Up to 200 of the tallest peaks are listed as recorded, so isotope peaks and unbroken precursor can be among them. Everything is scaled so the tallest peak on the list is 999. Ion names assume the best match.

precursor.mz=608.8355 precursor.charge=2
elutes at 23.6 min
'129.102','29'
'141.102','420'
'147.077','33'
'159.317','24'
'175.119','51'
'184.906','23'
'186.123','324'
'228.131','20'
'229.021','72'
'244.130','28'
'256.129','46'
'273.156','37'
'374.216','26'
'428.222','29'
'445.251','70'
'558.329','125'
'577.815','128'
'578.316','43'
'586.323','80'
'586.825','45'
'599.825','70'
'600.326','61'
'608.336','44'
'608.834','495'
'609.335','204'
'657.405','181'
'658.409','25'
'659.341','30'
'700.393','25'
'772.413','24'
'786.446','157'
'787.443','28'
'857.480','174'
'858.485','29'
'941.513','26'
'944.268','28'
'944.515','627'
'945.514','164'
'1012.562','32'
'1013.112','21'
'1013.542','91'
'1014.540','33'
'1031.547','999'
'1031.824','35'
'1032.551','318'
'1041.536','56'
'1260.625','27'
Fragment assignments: y1 +R 175.119 | y3 +QA 374.216 | y4 +A 445.251 | y5 +I 558.329 | y6 +V 657.405 | y7 +E 786.446 | y8 +A 857.480 | y9 +S 944.515 | y10 +S 1031.547 | b1 +(cam)-K 186.123 | b2 +S 273.156 | b6 659.341 | b7 +I 772.413 | y4-NH3 428.222 | y10-H2O 1013.542 | b2-NH3 256.129 | p-H2O^2 599.825 | p^2 608.834 | p-H2O^2 iso1 600.326 | p^2 iso1 609.335 | y6 iso1 658.409 | y7 iso1 787.443 | y8 iso1 858.485 | y9 iso1 945.514 | y10-H2O iso1 1014.540 | y10 iso1 1032.551
First choice: (cam)-KSSAEVIAQAR (prob. 55%) or K(cam)SSAEVIAQAR (prob. 30%)
The site of the modification is ambiguous.
Source protein: Dihydropyrimidinase-related protein 2 (DPYSL2, Q16555); Residues: 258-268; Organism: Homo sapiens; Measured neutral mass: 1215.656 Da

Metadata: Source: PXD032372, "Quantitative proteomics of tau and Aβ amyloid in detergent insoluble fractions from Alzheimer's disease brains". The sample was prepared from Homo sapiens. Sarkosyl-insoluble pellets from frontal cortex of Alzheimer's disease brains were analysed by quantitative proteomics to measure amyloid-beta and tau peptides and their modifications. All runs are from AD brains; there is no control group. Protease used: Lys-N. Instrument: Orbitrap Eclipse; fragmentation: HCD.